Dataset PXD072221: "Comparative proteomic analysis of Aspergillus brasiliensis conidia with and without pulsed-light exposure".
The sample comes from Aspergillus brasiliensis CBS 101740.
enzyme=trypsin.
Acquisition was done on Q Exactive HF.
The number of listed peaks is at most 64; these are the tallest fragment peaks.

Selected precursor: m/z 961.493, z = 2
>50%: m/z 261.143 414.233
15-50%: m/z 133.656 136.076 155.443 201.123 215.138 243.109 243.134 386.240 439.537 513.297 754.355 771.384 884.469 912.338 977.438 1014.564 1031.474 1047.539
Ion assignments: {"y2": 261.14, "b2": 201.12, "b4": 414.23, "b5": 513.30, "b7": 771.38, "b8": 884.47, "b9": 1047.54, "y2-18": 243.13, "b7-17": 754.36, "a4": 386.24, "internal-NQ": 243.11, "imm. Y": 136.08}
Peptide call: LSNVVEELYTNQASLLE
Est. probability: 90%
Mods: none | Calculated monoisotopic mass: 1920.9680 Da | Backbone bonds with an ion: 7 of 16 | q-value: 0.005 | Source protein: DM2 domain-containing protein (ASPBRDRAFT_155725, A0A1L9UG55) | Protein's organism: Aspergillus brasiliensis | Stretches of unproven order: L1-S2, N3-V4, T10-L15, L16-E17